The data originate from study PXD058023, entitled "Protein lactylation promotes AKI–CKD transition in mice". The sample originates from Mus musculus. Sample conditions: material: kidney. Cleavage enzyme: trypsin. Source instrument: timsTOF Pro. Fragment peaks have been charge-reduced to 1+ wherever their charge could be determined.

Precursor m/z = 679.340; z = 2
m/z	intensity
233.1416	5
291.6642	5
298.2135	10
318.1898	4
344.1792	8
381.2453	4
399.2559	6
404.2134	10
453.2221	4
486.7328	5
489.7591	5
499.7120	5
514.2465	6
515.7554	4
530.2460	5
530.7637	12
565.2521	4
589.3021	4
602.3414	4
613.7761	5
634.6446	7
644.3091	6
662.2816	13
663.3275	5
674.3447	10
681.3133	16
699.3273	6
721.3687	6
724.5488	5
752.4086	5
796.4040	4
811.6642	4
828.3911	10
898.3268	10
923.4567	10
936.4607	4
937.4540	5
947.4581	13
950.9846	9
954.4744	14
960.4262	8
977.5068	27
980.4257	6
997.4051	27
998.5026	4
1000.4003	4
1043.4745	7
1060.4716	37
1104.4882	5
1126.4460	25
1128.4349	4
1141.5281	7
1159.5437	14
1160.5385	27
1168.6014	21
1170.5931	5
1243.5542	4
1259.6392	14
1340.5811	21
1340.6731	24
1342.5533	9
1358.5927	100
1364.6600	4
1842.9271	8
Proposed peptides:
- VVVTMEHSAK[hydroxyisobutyryl]GN: 90%
Chemical formula: C57H96N16O20S | Share of listed intensity explained: 20% | From protein: Succinyl-CoA:3-ketoacid coenzyme A transferase 1, mitochondrial (Oxct1, Q9D0K2) | Species: Mus musculus | Measured neutral mass: 1356.665 Da | Cleavage: one end was not made by the enzyme
Ion assignments: 298.2135 -> b3 | 381.2453 -> b4-18 | 399.2559 -> b4 | 404.2134 -> y3 | 796.4040 -> b7 | 828.3911 -> y7 | 936.4607 -> b9-18 | 954.4744 -> b9 | 1060.4716 -> y9 | 1141.5281 -> y10-18 | 1159.5437 -> y10 | 1168.6014 -> b10